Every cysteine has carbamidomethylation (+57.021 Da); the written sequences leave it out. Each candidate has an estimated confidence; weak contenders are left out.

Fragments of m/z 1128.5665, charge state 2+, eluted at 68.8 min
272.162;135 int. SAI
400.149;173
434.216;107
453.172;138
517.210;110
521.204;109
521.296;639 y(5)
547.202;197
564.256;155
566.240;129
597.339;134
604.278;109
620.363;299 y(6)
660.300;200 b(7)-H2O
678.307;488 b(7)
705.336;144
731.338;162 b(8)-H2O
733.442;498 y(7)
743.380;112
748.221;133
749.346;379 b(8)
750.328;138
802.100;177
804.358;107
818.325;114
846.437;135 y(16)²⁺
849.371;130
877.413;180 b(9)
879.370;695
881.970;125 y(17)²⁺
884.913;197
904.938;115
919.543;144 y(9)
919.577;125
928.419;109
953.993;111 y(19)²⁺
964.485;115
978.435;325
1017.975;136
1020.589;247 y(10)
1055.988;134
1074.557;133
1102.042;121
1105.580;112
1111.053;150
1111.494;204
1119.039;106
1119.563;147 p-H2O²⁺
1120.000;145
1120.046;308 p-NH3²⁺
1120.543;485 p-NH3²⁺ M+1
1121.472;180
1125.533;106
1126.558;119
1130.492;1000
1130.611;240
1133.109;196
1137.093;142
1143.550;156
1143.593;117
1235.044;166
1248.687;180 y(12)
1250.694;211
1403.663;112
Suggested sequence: FSDGSAIAQMNNTSVLVTSVSK - 0.99
Modified residues: none; Formula: C95H158N26O35S; Calculated monoisotopic mass: 2255.1104 Da; Precursor mass error: +3.6 ppm; Bonds covered: 12 of 21; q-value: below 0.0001; Precursor neutral mass: 2255.118 Da; Order taken from the database: F1-D3, G4-S5, S14-V15, T18-K22

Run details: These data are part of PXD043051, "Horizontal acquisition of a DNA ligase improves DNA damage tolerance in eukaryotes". Sample source (organism): Adineta vaga. Recorded for this sample: material: whole animal soluble protein extract. The peptides result from digestion with trypsin. Instrument | timsTOF Pro.